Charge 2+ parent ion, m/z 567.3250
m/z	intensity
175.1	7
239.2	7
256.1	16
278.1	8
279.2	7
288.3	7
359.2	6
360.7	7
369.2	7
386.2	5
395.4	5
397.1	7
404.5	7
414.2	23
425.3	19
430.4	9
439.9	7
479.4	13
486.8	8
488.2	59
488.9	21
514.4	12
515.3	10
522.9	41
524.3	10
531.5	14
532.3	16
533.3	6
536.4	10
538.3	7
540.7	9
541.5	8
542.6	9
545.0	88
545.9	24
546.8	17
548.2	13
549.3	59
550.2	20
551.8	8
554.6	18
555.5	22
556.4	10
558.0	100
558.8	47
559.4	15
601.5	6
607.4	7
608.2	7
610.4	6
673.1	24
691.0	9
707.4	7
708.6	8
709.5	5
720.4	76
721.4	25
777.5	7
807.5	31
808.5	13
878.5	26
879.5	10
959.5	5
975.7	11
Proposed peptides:
#1 (cam)-TPASPVVHIR, 0.70
Observed mass: 1132.635 Da
Labelled peaks:
| m/z | ion |
|---|---|
| 175.1 | y1 |
| 288.3 | y2 |
| 425.3 | y3 |
| 524.3 | y4 |
| 720.4 | y6 |
| 360.7 | y6++ |
| 807.5 | y7 |
| 404.5 | y7++ |
| 878.5 | y8 |
| 439.9 | y8++ |
| 975.7 | y9 |
| 488.2 | y9++ |
| 256.1 | b2 |
| 414.2 | b4 |
| 610.4 | b6 |
| 959.5 | b9 |
| 479.4 | y9-H2O++ |
| 386.2 | a4 |
| 558.0 | parent-H2O++ |
| 721.4 | y6 13C |
| 808.5 | y7 13C |
| 879.5 | y8 13C |

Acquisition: Material from Rattus norvegicus was analysed. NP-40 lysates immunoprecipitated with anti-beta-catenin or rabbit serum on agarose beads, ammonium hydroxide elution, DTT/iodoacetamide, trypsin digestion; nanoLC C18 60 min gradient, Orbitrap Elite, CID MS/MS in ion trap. Experimental condition: strain: A10 (ATCC CRL-1476); material: aortic vascular smooth muscle cells; medium: high glucose DMEM with 10% fetal bovine serum; treatment: rabbit serum control pull-down; extract: immunoprecipitate eluate. The proteins were cleaved with trypsin. Data were collected with CID fragmentation on LTQ Orbitrap Elite. Expect fragment mass errors of up to 0.5 m/z.